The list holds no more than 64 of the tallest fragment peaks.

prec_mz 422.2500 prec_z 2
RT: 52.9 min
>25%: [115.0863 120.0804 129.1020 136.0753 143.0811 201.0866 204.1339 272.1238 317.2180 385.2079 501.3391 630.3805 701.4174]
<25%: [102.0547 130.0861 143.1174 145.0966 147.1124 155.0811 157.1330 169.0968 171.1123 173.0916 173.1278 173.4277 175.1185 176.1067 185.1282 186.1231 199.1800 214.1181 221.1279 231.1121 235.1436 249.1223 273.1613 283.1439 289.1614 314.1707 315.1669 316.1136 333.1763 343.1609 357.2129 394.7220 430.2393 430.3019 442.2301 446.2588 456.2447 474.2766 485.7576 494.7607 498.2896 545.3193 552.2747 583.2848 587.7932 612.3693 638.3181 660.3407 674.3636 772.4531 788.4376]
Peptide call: AAAEAIIGK
Posterior probability: 99%
Mods: none
Calculated monoisotopic mass: 842.4862 Da
Error: -0.9 ppm
Bonds covered: 8 of 8
Order not shown by the fragments: none
Marked peaks: 147.1124 y1, 204.1339 y2, 317.2180 y3, 430.3019 y4, 501.3391 y5, 630.3805 y6, 701.4174 y7, 772.4531 y8, 143.0811 b2, 214.1181 b3, 343.1609 b4, 129.1020 y1-H2O, 130.0861 y1-NH3, 612.3693 y6-H2O, 115.0863 a2, 186.1231 a3, 315.1669 a4, 143.1174 internal IG-CO, 157.1330 internal AI-CO, 171.1123 internal IG, 173.0916 internal AE-CO, 185.1282 internal AI, 201.0866 internal AE, 272.1238 internal AAE, 314.1707 internal EAI, 385.2079 internal AEAI, 102.0547 Imm-E
Probably mixed in: VYFTADEAKDAGKGGR/4 at m/z 421.96, with 175.1185 y1, 289.1614 y3, 474.2766 y5, 660.3407 y7, 788.4376 y8

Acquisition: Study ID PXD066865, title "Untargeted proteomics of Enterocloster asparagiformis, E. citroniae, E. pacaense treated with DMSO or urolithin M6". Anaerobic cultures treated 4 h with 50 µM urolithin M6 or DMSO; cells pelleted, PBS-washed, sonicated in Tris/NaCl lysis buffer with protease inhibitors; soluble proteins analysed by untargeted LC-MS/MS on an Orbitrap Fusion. Experimental condition: material: cell lysate; treatment: vehicle (DMSO); time: 4 h. Proteolytic enzyme: trypsin. Note that the instrument was Orbitrap Fusion.